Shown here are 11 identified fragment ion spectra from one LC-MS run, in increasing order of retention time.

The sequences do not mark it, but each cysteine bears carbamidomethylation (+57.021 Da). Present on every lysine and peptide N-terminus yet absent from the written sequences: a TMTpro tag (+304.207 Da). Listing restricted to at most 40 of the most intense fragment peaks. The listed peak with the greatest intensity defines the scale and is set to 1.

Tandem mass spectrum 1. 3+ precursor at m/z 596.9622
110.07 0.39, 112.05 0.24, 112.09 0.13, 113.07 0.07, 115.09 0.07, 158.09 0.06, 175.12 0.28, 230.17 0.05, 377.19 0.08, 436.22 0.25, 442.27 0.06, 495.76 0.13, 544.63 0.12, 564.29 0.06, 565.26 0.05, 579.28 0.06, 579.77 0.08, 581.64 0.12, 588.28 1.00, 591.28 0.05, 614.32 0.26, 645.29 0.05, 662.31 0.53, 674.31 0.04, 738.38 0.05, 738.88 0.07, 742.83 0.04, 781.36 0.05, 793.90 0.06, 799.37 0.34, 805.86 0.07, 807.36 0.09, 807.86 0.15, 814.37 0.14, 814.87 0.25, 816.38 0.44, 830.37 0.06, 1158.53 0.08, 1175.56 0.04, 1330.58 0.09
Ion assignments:
588.28,y10^2
662.31,y6
110.07,imm(H)
799.37,y7
175.12,y1
614.32,b3
436.22,y4
495.76,b6^2
112.09,imm(R-17)
1330.58,y12-17
1158.53,y10-17
579.77,y10-17^2
377.19,internal GYR
442.27,b1
158.09,y1-17
564.29,b7^2
579.28,y10-18^2
565.26,y5
645.29,y6-17
781.36,y7-18
591.28,precursor-17^3
1175.56,y10
674.31,y12^2
Top candidate: HGDGYRHPESSSR
Reliability: confident
Alternative assignments: none
PTMs: only the fixed ones; Backbone bonds with an ion: 7 of 12

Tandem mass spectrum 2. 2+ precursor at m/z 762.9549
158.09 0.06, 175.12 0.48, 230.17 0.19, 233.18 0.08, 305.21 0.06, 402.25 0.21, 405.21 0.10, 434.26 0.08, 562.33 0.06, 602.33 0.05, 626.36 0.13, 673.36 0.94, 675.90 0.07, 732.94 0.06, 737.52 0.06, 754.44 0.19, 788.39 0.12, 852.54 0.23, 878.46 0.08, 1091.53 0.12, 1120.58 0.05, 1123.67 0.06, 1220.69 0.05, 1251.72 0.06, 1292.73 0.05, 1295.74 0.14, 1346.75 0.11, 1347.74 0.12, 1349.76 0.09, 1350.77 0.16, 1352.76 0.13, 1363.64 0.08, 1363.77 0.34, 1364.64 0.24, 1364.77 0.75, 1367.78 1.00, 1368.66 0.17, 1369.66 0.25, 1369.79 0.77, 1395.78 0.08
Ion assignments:
673.36,y6
175.12,y1
852.54,b2
402.25,y3
754.44,precursor-17^2
626.36,b6^2
788.39,y7
675.90,b7^2
305.21,intact tag
1251.72,b6
158.09,y1-17
1123.67,b5
737.52,b1
562.33,b5^2
602.33,y5
Top candidate: KDAAEQVR
Reliability: confident
Alternative assignments: none
PTMs: only the fixed ones; Backbone bonds with an ion: 6 of 7
Probable co-eluting peptide: ETQSQLETER/2 at m/z 762.90, with y3 405.21, b5 878.46, y9 1091.53, b7 1120.58

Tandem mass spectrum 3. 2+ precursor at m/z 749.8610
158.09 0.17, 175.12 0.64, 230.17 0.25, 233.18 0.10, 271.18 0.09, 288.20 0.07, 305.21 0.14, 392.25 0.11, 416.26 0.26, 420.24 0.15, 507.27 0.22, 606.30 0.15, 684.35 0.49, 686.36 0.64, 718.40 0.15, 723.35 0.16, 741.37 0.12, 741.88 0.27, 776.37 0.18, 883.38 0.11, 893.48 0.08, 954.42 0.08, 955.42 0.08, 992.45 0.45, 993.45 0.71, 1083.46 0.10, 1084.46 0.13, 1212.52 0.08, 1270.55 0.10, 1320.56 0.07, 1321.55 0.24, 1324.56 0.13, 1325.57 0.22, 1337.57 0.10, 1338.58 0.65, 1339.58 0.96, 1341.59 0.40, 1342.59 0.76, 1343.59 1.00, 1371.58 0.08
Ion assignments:
175.12,y1
992.45,y8
416.26,y3
507.27,b2
776.37,y6
158.09,y1-17
723.35,b4
305.21,intact tag
883.38,b5
392.25,b1
1083.46,b7
271.18,y2-17
955.42,b6 isotope
954.42,b6
288.20,y2
Top candidate: SDSECAEQLR
Reliability: confident
Alternative assignments: none
PTMs: only the fixed ones; Backbone bonds with an ion: 8 of 9

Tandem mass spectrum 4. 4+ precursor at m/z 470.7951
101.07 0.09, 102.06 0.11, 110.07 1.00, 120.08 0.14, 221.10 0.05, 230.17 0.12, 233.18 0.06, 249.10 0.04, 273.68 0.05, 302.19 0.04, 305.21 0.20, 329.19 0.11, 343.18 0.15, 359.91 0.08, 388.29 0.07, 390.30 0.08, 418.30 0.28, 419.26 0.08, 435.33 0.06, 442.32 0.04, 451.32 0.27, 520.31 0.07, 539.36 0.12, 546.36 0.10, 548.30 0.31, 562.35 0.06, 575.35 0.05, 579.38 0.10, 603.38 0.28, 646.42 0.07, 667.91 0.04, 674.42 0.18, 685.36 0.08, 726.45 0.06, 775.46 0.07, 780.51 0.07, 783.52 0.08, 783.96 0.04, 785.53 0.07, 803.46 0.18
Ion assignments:
110.07,imm(H)
603.38,b3
418.30,b1
451.32,y1
305.21,intact tag
803.46,b5
674.42,b4
539.36,y4^2
102.06,imm(E)
546.36,b2
101.07,imm(Q)
390.30,a1
359.91,y4^3
646.42,a4
775.46,a5
442.32,y2^2
667.91,y7^2
Top candidate: LQGAEHGKK
Reliability: confident
Alternative assignments: none
PTMs: only the fixed ones; Backbone bonds with an ion: 7 of 8

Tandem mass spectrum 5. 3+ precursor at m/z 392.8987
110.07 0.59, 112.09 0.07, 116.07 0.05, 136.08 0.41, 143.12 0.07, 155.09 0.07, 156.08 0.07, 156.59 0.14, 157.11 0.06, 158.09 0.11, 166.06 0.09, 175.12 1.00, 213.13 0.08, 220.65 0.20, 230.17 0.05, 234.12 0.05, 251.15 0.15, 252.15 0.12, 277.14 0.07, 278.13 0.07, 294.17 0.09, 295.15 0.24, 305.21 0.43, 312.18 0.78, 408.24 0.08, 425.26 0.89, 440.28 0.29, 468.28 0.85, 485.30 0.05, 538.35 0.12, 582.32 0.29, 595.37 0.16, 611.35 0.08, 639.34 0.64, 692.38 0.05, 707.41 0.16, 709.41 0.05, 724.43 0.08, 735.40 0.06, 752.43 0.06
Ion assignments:
175.12,y1
425.26,y3
468.28,b1
312.18,y2
639.34,b3
110.07,imm(H)
305.21,intact tag
136.08,imm(Y)
440.28,a1
582.32,b2
295.15,y2-17
595.37,y5
251.15,internal IH
156.59,y2^2
538.35,y4
158.09,y1-17
294.17,y2-18
611.35,a3
213.13,y3^2
408.24,y3-17
724.43,a4
112.09,imm(R-17)
752.43,b4
157.11,y1-18
735.40,b4-17
709.41,y6
692.38,y6-17
Top candidate: YNGLIHR
Reliability: confident
Alternative assignments: none
PTMs: only the fixed ones; Backbone bonds with an ion: 6 of 6

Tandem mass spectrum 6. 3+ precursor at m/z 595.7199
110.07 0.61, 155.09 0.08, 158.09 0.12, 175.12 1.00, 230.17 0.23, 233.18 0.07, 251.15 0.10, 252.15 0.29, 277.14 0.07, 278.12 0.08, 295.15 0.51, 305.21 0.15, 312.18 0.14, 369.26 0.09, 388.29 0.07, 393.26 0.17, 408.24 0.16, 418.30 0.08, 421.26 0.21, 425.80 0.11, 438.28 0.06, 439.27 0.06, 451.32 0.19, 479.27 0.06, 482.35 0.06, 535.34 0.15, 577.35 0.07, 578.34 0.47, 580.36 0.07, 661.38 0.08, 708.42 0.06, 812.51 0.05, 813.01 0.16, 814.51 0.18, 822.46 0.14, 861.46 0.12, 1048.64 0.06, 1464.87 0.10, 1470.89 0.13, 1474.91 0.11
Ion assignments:
451.32,y1
305.21,intact tag
822.46,y4
425.80,b2^2
369.26,b1^2
580.36,y2
1048.64,y6
482.35,b3^2
708.42,y3
Top candidate: KLINQEK
Reliability: fairly confident
Alternative assignments: none
PTMs: only the fixed ones; Backbone bonds with an ion: 6 of 6

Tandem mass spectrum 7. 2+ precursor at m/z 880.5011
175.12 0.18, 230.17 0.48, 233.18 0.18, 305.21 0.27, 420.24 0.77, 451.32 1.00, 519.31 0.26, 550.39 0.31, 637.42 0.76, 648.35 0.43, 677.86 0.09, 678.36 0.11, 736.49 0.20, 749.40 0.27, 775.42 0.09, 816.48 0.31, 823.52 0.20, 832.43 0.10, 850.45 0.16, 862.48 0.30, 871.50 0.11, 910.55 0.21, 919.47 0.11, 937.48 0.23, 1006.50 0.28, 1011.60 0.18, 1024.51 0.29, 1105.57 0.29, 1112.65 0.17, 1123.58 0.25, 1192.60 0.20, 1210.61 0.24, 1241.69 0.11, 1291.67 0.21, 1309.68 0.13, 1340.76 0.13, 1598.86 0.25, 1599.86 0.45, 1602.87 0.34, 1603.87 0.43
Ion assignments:
451.32,y1
420.24,b1
637.42,y3
648.35,b3
550.39,y2
1024.51,b7
1105.57,b8-18
1006.50,b7-18
305.21,intact tag
749.40,b4
519.31,b2
1123.58,b8
1210.61,b9
937.48,b6
1291.67,b10-18
910.55,y6
736.49,y4
1192.60,b9-18
823.52,y5
1011.60,y7
1112.65,y8
850.45,b5
1340.76,y10
1309.68,b10
1241.69,y9
871.50,precursor-18^2
919.47,b6-18
832.43,b5-18
Top candidate: DVETTSSVSVK
Reliability: confident
Alternative assignments: none
PTMs: only the fixed ones; Backbone bonds with an ion: 10 of 10

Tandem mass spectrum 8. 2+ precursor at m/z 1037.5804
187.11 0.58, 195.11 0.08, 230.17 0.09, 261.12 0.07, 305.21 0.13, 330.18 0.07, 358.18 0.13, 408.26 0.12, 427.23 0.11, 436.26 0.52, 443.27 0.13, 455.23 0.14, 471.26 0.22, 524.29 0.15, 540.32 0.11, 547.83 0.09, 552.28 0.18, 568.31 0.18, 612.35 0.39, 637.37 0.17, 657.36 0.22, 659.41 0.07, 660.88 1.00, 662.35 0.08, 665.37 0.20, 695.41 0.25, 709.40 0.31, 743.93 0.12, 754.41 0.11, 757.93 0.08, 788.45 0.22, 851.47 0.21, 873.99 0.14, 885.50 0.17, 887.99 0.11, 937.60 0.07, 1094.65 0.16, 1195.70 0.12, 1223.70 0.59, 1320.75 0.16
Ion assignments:
660.88,b6^2
1223.70,b5
187.11,y2
436.26,b1
709.40,b7^2
657.36,y6
471.26,internal PPYL
788.45,internal PEKE
851.47,y8
665.37,internal PPPPYL
568.31,internal PPPYL
552.28,internal PPPPY
885.50,internal PEKEP
1320.75,b6
1094.65,b4
455.23,internal PPPY
358.18,internal PPY
305.21,intact tag
1195.70,a5
408.26,a1
887.99,b10^2
754.41,y7
662.35,b3
757.93,b8^2
195.11,internal PP
261.12,internal PY
659.41,internal PEK
Top candidate: MPEKEPPPPYLPA
Reliability: confident
Alternative assignments: none
PTMs: only the fixed ones; Backbone bonds with an ion: 9 of 12

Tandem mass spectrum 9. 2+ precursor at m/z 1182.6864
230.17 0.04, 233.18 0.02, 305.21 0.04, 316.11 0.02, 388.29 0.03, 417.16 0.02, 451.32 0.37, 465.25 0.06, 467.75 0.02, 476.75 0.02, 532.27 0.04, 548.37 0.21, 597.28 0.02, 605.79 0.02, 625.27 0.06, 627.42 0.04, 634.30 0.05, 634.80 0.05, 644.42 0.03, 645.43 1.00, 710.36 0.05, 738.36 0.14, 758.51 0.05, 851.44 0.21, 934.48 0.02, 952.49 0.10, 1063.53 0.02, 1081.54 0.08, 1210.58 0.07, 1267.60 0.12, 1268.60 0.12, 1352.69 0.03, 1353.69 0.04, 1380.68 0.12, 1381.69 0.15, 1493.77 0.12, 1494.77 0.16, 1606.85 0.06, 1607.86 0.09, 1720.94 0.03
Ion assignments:
645.43,y3
451.32,y1
548.37,y2
851.44,b4
1494.77,b10 isotope
1381.69,b9 isotope
738.36,b3
1380.68,b9
1493.77,b10
1268.60,b8 isotope
1267.60,b8
952.49,b5
1607.86,b11 isotope
1081.54,b6
1210.58,b7
625.27,b2
1606.85,b11
465.25,b1
758.51,y4
710.36,a3
305.21,intact tag
627.42,y3-18
1353.69,a9 isotope
1352.69,a9
1063.53,b6-18
934.48,b5-18
417.16,internal TEEG
316.11,internal EEG
597.28,a2
Top candidate: CCILTEEGLLLIPPK
Reliability: confident
Alternative assignments: none
PTMs: only the fixed ones; Backbone bonds with an ion: 14 of 14

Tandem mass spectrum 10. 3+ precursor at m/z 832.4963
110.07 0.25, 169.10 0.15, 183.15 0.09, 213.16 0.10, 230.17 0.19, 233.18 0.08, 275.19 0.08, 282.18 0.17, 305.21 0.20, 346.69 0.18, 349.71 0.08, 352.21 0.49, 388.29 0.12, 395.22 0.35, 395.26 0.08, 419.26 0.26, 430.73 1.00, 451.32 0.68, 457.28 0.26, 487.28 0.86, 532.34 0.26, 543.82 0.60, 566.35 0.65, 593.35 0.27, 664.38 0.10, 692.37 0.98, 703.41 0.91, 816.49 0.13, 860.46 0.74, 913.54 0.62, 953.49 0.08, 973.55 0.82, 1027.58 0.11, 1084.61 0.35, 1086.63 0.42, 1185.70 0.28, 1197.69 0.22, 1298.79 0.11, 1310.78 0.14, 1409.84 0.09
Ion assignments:
692.37,b3
703.41,y3
973.55,b6
860.46,b5
451.32,y1
566.35,y2
913.54,y5
352.21,y3^2
1086.63,b7
1084.61,y7
1185.70,b8
457.28,y5^2
419.26,b1
532.34,b2
110.07,imm(H)
1197.69,y8
305.21,intact tag
282.18,internal PAL
169.10,internal PA
1310.78,y9
816.49,y4
1027.58,y6
1298.79,b9
664.38,a3
213.16,internal IV
1409.84,y10
395.26,internal PALI
Top candidate: NLCPALIVILGNPIHDK
Reliability: confident
Alternative assignments: none
PTMs: only the fixed ones; Backbone bonds with an ion: 15 of 16

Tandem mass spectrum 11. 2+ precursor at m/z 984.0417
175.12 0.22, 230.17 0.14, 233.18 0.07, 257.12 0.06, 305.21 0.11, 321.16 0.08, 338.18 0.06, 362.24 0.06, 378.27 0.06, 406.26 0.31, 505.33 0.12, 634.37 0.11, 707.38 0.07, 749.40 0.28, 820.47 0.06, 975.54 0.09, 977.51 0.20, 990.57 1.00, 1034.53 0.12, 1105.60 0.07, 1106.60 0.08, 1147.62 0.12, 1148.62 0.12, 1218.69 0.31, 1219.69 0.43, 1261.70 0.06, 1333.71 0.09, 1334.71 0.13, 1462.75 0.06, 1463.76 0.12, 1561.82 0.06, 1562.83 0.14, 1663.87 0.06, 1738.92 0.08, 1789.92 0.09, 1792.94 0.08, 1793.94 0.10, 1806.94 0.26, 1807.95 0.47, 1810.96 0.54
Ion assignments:
990.57,y8
1219.69,y10 isotope
1218.69,y10
406.26,b1
749.40,b4
175.12,y1
977.51,b6
1334.71,y11 isotope
505.33,b2
1148.62,b8 isotope
1147.62,b8
1034.53,b7
305.21,intact tag
634.37,b3
1333.71,y11
975.54,precursor-17^2
321.16,y2-17
1106.60,y9 isotope
707.38,y5
1105.60,y9
338.18,y2
378.27,a1
1561.82,y13
820.47,y6
1462.75,y12
257.12,internal QQ
Top candidate: TVEDLDGLIQQIYR
Reliability: confident
Alternative assignments: none
PTMs: only the fixed ones; Backbone bonds with an ion: 11 of 13

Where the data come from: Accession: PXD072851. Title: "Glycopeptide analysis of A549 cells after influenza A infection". Sample details: organism: Homo sapiens; influenza A virus; strain: A549; material: cells; fraction: F13. Digestion protease: trypsin. These are HCD spectra.